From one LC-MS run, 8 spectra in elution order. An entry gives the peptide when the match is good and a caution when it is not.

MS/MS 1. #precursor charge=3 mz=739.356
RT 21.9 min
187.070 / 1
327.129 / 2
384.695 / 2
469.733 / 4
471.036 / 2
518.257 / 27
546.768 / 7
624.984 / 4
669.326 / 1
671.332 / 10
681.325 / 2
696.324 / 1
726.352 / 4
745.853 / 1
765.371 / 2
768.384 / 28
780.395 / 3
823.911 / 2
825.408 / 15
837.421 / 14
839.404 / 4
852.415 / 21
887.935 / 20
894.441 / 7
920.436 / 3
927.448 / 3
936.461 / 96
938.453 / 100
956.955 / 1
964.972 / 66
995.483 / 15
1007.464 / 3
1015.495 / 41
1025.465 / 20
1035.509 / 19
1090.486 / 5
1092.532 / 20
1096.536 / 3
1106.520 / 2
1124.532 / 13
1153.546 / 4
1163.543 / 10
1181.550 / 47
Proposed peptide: no confident match

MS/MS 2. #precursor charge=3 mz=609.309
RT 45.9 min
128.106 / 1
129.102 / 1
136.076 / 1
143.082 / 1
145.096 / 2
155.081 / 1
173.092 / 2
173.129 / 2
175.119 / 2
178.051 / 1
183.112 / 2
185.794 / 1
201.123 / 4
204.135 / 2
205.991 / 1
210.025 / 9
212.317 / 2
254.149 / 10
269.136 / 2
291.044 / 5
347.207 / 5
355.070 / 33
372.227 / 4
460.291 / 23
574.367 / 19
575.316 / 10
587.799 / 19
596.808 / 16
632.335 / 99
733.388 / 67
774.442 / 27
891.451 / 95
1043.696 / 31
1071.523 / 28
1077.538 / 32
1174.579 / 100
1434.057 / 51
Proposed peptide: VTAAGSFPGFGTTGDITAR
ID confidence: 99%
Bond coverage: 9 of 18; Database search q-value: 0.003
Peak assignments:
143.082 int. AA
145.096 int. TA-CO
155.081 int. PG
173.092 int. TA
173.129 a2
175.119 y1
183.112 b2-H2O
201.123 b2
254.149 b3-H2O
347.207 y3
460.291 y4
575.316 y5
587.799 y12-H2O++
596.808 y12++
632.335 y6
733.388 y7
891.451 y9
1077.538 y11-H2O
1174.579 y12-H2O

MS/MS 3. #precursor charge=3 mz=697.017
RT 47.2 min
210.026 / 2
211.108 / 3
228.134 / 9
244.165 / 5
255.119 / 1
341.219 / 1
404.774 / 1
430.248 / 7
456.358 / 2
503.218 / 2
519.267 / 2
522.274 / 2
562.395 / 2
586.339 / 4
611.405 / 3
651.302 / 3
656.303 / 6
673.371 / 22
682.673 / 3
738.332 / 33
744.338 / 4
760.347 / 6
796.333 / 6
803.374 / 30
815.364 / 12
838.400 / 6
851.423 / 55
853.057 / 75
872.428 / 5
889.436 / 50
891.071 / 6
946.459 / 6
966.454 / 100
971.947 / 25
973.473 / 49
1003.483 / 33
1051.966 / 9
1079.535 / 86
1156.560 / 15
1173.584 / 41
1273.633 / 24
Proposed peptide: TTHTSQFLGLNSESGVWPK
ID confidence: 99%
Bond coverage: 10 of 18; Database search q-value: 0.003
Peak assignments:
244.165 y2
430.248 y3
586.339 y5
656.303 b6
673.371 y6
803.374 b7
872.428 y8-NH3
889.436 y8
973.473 b9
1003.483 y9
1156.560 y11-NH3
1173.584 y11

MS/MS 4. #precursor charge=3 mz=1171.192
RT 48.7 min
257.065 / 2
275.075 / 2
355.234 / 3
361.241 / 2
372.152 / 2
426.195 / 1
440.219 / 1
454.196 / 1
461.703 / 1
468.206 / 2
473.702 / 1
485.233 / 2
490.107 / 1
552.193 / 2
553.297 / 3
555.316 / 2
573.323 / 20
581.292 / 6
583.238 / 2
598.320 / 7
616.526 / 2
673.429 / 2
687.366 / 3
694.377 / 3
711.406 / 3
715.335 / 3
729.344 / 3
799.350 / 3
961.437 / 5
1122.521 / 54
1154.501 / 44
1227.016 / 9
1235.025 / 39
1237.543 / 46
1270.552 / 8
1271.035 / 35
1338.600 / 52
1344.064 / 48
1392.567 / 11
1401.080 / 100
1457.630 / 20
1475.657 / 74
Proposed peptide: ILQENIDFAC[Carbamidomethyl]GSGADC[Carbamidomethyl]TAIHTN[Deamidated]GAC[Carbamidomethyl]FNPDTIK
ID confidence: 90%
Bond coverage: 11 of 31
Peak assignments:
355.234 b3
361.241 y3
372.152 int. QEN
485.233 int. LQEN
555.316 y5-H2O
573.323 y5
581.292 b5-NH3
598.320 b5
687.366 y6
694.377 b6-NH3
711.406 b6
1122.521 y10
1154.501 y22++
1237.543 y11
1338.600 y12
1392.567 y26-NH3++
1401.080 y26++
1457.630 y27++
1475.657 y13

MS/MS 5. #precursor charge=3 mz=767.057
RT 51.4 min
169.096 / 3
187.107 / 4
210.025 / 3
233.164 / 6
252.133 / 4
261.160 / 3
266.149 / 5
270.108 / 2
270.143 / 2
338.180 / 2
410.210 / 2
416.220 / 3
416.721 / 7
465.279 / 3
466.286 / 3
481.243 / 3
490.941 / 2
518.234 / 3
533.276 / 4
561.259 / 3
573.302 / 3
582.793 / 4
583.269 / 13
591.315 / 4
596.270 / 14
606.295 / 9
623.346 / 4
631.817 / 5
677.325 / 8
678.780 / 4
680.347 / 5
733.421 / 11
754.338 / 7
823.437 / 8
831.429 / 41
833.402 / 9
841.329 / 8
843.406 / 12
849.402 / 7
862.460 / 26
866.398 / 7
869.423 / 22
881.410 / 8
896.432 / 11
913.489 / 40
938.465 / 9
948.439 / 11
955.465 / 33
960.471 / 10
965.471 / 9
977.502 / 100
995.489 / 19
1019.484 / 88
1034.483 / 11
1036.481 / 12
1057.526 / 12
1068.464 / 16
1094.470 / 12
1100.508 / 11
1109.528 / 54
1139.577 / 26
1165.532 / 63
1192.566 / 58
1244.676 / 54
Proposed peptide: no reliable match

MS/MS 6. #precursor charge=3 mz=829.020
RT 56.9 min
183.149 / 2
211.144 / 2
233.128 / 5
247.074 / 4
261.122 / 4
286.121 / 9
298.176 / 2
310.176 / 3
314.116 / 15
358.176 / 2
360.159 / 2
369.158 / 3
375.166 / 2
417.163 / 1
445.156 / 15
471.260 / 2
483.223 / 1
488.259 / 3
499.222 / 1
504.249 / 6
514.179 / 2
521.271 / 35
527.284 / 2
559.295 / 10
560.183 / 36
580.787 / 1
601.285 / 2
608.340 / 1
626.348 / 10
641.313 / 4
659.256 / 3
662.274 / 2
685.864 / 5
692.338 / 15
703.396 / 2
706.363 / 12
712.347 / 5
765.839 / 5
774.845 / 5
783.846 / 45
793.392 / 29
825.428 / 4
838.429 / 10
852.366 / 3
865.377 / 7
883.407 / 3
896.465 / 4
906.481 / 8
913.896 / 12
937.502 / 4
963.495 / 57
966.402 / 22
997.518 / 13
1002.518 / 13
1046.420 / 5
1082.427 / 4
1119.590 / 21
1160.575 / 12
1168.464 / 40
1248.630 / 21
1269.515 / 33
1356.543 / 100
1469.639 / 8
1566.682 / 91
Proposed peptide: C[Pyro-carbamidomethyl]GIMDVPYPLSTSDNC[Carbamidomethyl]GNPNYK
ID confidence: 70%
Peak assignments:
183.149 int. PL-CO
211.144 int. PL
233.128 int. PY-CO
247.074 int. MD
261.122 int. PY
286.121 a3
298.176 int. PLS
310.176 y2
314.116 b3
358.176 int. PYP
360.159 int. IMD
375.166 int. PNY
417.163 a4
445.156 b4
471.260 int. PYPL
504.249 y4-NH3
521.271 y4
560.183 b5
601.285 int. PLSTSD
659.256 b6
692.338 y6
774.845 y14-H2O++
783.846 y14++
852.366 y7
865.377 y15++
913.896 y16++
966.402 y8
1168.464 y10
1269.515 y11
1356.543 y12
1469.639 y13
1566.682 y14

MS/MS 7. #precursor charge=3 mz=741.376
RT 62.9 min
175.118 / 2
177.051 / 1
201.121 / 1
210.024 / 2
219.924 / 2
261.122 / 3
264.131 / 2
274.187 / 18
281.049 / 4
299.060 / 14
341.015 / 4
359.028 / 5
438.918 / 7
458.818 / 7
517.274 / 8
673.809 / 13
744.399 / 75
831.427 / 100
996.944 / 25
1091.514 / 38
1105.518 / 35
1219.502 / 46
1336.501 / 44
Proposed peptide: ISPYSAAIALGSEMSGGIQDVR
ID confidence: 90%
Bond coverage: 7 of 21; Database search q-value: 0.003
Peak assignments:
175.118 y1
201.121 b2
261.122 int. PY
274.187 y2
517.274 y4
744.399 y7
831.427 y8
1091.514 y10

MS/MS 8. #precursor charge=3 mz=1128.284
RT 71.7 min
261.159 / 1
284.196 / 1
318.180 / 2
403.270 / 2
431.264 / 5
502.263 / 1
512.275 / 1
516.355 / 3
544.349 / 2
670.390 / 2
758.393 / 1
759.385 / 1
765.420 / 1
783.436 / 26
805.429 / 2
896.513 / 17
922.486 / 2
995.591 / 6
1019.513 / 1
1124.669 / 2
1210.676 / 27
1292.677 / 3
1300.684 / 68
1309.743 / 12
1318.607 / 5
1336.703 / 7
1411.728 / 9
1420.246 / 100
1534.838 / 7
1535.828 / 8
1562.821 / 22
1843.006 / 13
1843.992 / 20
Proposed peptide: IFLGLPAAPGAAGSGFIPSDVLVSQVLPAINGSPK + a sodium ion in place of a proton (+21.982 Da) (site open)
ID confidence: 40%
Peak assignments:
261.159 b2
284.196 int. LGL
318.180 int. FLG
403.270 a4
431.264 b4
502.263 y5
516.355 a5
544.349 b5
765.420 y8-H2O
783.436 y8
896.513 y9
995.591 y10
1210.676 y12
1300.684 y27++
1309.743 y13
1411.728 y30-NH3++
1420.246 y30++
1843.006 y18

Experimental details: Digest: trypsin. The data come from Q Exactive.